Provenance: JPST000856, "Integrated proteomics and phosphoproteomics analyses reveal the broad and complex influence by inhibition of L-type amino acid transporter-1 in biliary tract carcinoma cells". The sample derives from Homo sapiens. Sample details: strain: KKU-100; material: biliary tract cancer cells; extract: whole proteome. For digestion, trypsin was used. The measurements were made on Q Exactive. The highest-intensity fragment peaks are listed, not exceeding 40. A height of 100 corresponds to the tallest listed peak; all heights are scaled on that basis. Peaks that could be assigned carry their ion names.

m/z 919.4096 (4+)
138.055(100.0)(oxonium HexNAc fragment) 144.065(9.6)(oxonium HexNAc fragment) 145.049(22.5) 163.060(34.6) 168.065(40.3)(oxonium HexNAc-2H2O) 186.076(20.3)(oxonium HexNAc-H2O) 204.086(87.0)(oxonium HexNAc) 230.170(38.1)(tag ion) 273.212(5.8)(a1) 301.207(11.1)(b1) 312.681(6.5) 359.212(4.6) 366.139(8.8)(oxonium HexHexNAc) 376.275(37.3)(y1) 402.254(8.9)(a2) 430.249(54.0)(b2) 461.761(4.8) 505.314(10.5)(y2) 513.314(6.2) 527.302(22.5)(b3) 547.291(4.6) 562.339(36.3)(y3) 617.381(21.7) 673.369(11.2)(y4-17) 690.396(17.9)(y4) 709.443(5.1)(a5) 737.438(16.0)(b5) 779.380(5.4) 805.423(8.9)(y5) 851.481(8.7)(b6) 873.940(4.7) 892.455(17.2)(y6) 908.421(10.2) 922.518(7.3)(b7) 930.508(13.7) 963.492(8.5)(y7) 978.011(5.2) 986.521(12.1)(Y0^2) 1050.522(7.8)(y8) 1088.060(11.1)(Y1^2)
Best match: (tmt)-AEPPLN(HexNAc2Hex8)ASASDQGEK(tmt), probability 90%
Mass error: -1.0 ppm | Intensity explained: 81% | Stretches of unproven order: P4-L5